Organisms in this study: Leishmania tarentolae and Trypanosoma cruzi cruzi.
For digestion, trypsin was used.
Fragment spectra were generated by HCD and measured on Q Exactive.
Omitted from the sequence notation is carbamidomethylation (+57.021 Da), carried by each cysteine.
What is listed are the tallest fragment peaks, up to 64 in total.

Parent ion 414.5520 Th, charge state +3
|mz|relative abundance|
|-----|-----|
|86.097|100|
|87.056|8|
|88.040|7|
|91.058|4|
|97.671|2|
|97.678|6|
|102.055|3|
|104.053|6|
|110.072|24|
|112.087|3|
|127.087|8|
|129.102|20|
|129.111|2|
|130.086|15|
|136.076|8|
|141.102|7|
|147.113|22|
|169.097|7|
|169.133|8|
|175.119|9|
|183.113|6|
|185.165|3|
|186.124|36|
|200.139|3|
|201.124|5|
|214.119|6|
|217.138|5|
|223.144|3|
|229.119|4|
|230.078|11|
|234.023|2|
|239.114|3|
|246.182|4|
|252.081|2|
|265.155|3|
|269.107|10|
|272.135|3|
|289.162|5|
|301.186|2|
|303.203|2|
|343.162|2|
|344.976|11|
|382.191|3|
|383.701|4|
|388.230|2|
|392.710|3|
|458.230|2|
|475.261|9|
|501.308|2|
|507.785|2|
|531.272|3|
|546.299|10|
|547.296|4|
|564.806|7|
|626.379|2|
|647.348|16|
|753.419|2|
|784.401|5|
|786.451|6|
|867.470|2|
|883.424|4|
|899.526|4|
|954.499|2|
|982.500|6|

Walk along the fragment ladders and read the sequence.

The precursor ion (m/z 414.5520, charge 3+) has a neutral mass of 1240.634 Da.

We read the y series from the C-terminus, starting from water plus a proton (19.018):
y1 175.119: +156.101 = R
y2 289.162: +114.043 = N
y3 388.230: +99.068 = V
y4 475.261: +87.031 = S
y5 546.299: +71.038 = A
y6 647.348: +101.049 = T
y7 784.401: +137.053 = H
Beyond the last y ion, up to the whole peptide (MH+): 457.24 = a stretch of undetermined residues

That gives <gap 457.24>HTASVNR; these steps do not settle the rest.

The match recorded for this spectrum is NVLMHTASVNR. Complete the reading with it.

- NVLM: calculated 457.236, observed 457.24
Peptide mass: 1240.635 Da (calculated).

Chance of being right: 99%
Assigned peaks: [(86.097, "immonium L/I"), (87.056, "a1"), (104.053, "immonium M"), (110.072, "immonium H"), (112.087, "immonium R-NH3"), (175.119, "y1"), (186.124, "a2"), (214.119, "b2"), (239.114, "internal HT"), (269.107, "internal MH"), (272.135, "y2-NH3"), (289.162, "y2"), (382.191, "internal LMH"), (383.701, "y7-H2O++"), (388.230, "y3"), (392.710, "y7++"), (458.230, "y8++"), (475.261, "y4"), (546.299, "y5"), (647.348, "y6"), (784.401, "y7")]